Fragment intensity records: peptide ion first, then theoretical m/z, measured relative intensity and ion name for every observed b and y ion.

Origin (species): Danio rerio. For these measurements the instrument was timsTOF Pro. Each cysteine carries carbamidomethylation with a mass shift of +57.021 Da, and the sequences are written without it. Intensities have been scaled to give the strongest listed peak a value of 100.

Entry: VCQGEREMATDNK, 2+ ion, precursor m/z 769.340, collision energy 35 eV
261.156 69 = y2;
376.183 88 = y3;
388.165 48 = b3;
445.186 24 = b4;
477.230 88 = y4;
548.267 100 = y5;
679.308 81 = y6;
730.330 24 = b6;
990.413 86 = b8;
1150.516 64 = y10;
1278.574 45 = y11

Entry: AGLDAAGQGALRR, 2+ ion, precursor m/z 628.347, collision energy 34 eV
357.177 52 = b4;
428.214 66 = b5;
499.251 11 = b6;
515.341 27 = y4;
556.273 42 = b7;
572.363 55 = y5;
700.421 18 = y6;
757.443 100 = y7;
828.480 25 = y8;
899.517 72 = y9;
1014.544 9 = y10;
1081.575 67 = b12;
1127.628 12 = y11

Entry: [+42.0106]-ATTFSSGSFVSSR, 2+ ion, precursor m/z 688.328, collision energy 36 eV
215.103 10 = b2;
262.151 9 = y2;
316.150 30 = b3;
349.183 2 = y3;
448.251 10 = y4;
463.219 19 = b4;
550.251 8 = b5;
595.320 10 = y5;
682.352 11 = y6;
694.304 4 = b7;
739.373 33 = y7;
781.336 9 = b8;
826.405 31 = y8;
913.437 100 = y9;
1027.473 8 = b10;
1060.506 9 = y10;
1161.553 7 = y11;
1262.601 10 = y12

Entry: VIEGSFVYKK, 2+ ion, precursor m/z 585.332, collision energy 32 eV
275.208 56 = y2;
438.271 94 = y3;
537.340 90 = y4;
633.324 11 = b6;
684.408 40 = y5;
732.393 37 = b7;
771.440 26 = y6;
828.461 73 = y7;
895.456 12 = b8;
957.504 100 = y8

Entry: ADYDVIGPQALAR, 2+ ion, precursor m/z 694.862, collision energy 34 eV
246.156 16 = y2;
350.135 7 = b3;
359.240 12 = y3;
430.277 11 = y4;
465.162 100 = b4;
558.336 19 = y5;
564.230 30 = b5;
655.389 24 = y6;
677.314 14 = b6;
712.410 25 = y7;
734.336 4 = b7;
825.494 23 = y8;
924.562 8 = y9;
1039.589 4 = y10

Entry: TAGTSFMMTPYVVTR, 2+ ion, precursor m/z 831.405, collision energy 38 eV
230.114 51 = b3;
276.167 45 = y2;
331.161 52 = b4;
375.235 39 = y3;
418.193 16 = b5;
474.303 33 = y4;
565.262 52 = b6;
637.367 13 = y5;
696.302 14 = b7;
734.420 100 = y6;
827.343 16 = b8;
835.467 35 = y7;
928.390 16 = b9;
966.508 78 = y8;
1097.548 61 = y9;
1244.617 16 = y10;
1331.649 29 = y11;
1489.718 16 = y13

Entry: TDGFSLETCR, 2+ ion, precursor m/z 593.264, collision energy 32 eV
217.082 44 = b2;
274.103 44 = b3;
335.150 21 = y2;
421.172 9 = b4;
436.197 41 = y3;
508.204 5 = b5;
565.240 31 = y4;
678.324 31 = y5;
765.356 100 = y6;
912.424 40 = y7;
969.446 17 = y8;
1084.473 15 = y9

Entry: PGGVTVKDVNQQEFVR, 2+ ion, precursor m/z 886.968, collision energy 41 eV
212.103 24 = b3;
274.187 37 = y2;
311.171 69 = b4;
412.219 87 = b5;
421.256 45 = y3;
511.287 81 = b6;
550.298 11 = y4;
639.382 27 = b7;
678.357 84 = y5;
754.409 27 = b8;
806.416 45 = y6;
853.478 70 = b9;
920.458 34 = y7;
1019.527 57 = y8;
1134.554 100 = y9;
1262.649 25 = y10;
1361.717 25 = y11

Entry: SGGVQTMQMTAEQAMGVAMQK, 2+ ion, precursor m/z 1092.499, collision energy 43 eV
275.171 18 = y2;
301.151 20 = b4;
406.212 14 = y3;
429.209 7 = b5;
477.249 68 = y4;
530.257 61 = b6;
576.317 27 = y5;
633.339 11 = y6;
661.297 9 = b7;
764.379 27 = y7;
789.356 12 = b8;
835.416 15 = y8;
920.396 10 = b9;
963.475 29 = y9;
1021.444 16 = b10;
1092.481 21 = b11;
1092.518 100 = y10;
1163.555 11 = y11;
1221.524 5 = b12;
1264.602 21 = y12

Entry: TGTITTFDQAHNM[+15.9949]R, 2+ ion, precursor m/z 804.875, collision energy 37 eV
260.124 89 = b3;
322.154 15 = y2;
373.208 26 = b4;
436.197 100 = y3;
474.256 53 = b5;
573.256 73 = y4;
575.304 20 = b6;
644.293 94 = y5;
722.372 17 = b7;
772.352 65 = y6;
837.399 22 = b8;
887.379 44 = y7;
965.457 35 = b9;
1034.447 52 = y8;
1036.495 20 = b10;
1135.495 29 = y9;
1173.553 33 = b11;
1236.543 53 = y10

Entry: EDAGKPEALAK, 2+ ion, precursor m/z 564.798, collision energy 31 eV
218.150 84 = y2;
245.077 36 = b2;
316.114 27 = b3;
331.234 52 = y3;
373.135 22 = b4;
402.271 80 = y4;
501.230 37 = b5;
531.314 16 = y5;
598.283 6 = b6;
628.366 100 = y6;
727.326 33 = b7;
756.461 6 = y7;
798.363 24 = b8;
813.483 24 = y8;
884.520 21 = y9;
911.447 34 = b9;
982.484 47 = b10;
999.547 6 = y10

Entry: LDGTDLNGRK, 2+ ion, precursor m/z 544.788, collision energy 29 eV
229.118 100 = b2;
286.140 44 = b3;
387.187 26 = b4;
474.278 19 = y4;
502.214 56 = b5;
587.362 90 = y5;
702.389 15 = y6;
803.437 9 = y7;
860.458 46 = y8;
975.485 46 = y9

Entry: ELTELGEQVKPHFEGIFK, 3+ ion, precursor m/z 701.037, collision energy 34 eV
243.134 61 = b2;
294.181 36 = y2;
344.182 85 = b3;
407.265 87 = y3;
439.232 54 = y7++;
464.287 36 = y4;
473.224 39 = b4;
487.758 61 = y8++;
551.806 94 = y9++;
586.308 79 = b5;
612.827 100 = b11++;
665.369 81 = y11++;
681.357 75 = b12++;
729.891 88 = y12++;
740.398 79 = y6;
758.401 57 = y13++;
814.943 13 = y14++;
847.923 37 = b15++;
879.465 55 = y15++;
929.989 52 = y16++;
974.509 58 = y8;
977.999 54 = b17++;
986.531 76 = y17++;
999.499 69 = b9;
1102.604 27 = y9